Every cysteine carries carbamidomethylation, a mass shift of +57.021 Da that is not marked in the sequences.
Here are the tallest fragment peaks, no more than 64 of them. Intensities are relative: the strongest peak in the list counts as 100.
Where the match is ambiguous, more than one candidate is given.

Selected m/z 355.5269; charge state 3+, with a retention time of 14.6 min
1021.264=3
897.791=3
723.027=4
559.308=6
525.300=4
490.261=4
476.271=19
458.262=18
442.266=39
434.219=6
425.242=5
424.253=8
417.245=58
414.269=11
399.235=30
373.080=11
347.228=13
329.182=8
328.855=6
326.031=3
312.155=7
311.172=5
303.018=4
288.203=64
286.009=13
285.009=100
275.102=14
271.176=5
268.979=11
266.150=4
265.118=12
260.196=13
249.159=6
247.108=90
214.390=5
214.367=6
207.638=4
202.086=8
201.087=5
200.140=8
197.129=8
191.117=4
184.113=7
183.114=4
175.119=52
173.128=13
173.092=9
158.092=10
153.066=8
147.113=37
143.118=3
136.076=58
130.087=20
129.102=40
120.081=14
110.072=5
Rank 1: KAEIM(ox)ESIK 0.99
Mods: oxidation on M5 | Calculated mass: 1063.5583 Da | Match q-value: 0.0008 | Organism: Homo sapiens
Assignments: y1-H2O 129.102 | y1-NH3 130.087 | y1 147.113 | b2-NH3 183.114 | b2 200.140 | y2 260.196 | b3-H2O 311.172 | y5^2 312.155 | b3 329.182 | y3 347.228 | a4 414.269 | b4-H2O 424.253 | b4-NH3 425.242 | b4 442.266 | y4-H2O 458.262 | y4 476.271 | b5-CH4SO 525.300 | y5-CH4SO 559.308

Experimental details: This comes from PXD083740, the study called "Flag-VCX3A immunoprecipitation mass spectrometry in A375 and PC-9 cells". This one is from Homo sapiens. The study identifies proteins associated with VCX3A in the nuclei of A375 melanoma and PC-9 lung adenocarcinoma cells. Cells carrying a doxycycline-inducible 3xFlag-VCX3A construct were grown with or without doxycycline, and the uninduced samples served as matched anti-Flag immunoprecipitation controls. Recorded for this sample: material: nuclear extract; genotype: doxycycline-inducible 3xFlag-VCX3A; extract: anti-Flag immunoprecipitate. Proteins were subjected to digestion with trypsin. Instrument = Q Exactive HF; fragmentation = HCD.